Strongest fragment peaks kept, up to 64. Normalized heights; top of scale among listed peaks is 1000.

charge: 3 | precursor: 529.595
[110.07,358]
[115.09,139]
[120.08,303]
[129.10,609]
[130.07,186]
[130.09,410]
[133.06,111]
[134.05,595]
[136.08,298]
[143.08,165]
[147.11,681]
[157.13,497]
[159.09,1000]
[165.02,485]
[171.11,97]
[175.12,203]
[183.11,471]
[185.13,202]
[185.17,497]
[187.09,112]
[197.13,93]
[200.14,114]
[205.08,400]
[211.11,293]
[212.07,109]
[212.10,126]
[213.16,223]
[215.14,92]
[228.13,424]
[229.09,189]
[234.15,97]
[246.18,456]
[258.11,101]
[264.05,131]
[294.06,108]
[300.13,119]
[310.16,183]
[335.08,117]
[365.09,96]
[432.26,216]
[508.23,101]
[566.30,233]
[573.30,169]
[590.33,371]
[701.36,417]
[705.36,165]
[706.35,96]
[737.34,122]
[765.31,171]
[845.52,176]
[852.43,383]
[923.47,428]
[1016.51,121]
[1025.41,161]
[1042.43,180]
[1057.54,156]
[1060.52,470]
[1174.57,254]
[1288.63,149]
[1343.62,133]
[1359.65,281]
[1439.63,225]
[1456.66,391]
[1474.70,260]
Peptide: LNNANHAFDSAWVK, probability 0.99
Explained intensity: 48%
Bonds covered: 10 of 13
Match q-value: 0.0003
Source protein: PRO22 (pro22, A0A8S8ZZ05)
Measured neutral mass: 1585.763 Da
Order not shown by the fragments: L1-N2, N3-A4, S10-A11
Fragment assignments: y1+ = 147.11 | y2+ = 246.18 | y3+ = 432.26 | y5+ = 590.33 | y6+ = 705.36 | y7+ = 852.43 | y8+ = 923.47 | y9+ = 1060.52 | y10+ = 1174.57 | y12+ = 1359.65 | b2+ = 228.13 | y1-H2O+ = 129.10 | y1-NH3+ = 130.09 | y5-NH3+ = 573.30 | y13-NH3+ = 1456.66 | b2-NH3+ = 211.11 | a2+ = 200.14 | NN internal = 229.09 | NNA internal = 300.13 | immonium H = 110.07 | immonium F = 120.08 | immonium W = 159.09

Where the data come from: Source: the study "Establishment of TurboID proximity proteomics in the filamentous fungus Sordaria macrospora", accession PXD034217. The specimen is from Sordaria macrospora. Experimental condition: material: mycelium; medium: Sordaria Westergaard's medium with 50 nM biotin and 40 mg/L arginine; time: 4 days growth; treatment: biotin boost 10 µM, 30 min; extract: biotin affinity purification (Strep-Tactin). Proteins were digested with trypsin. The instrument used was Q Exactive HF. Fragment m/z values are singly charged equivalents where a charge could be assigned, and as recorded otherwise.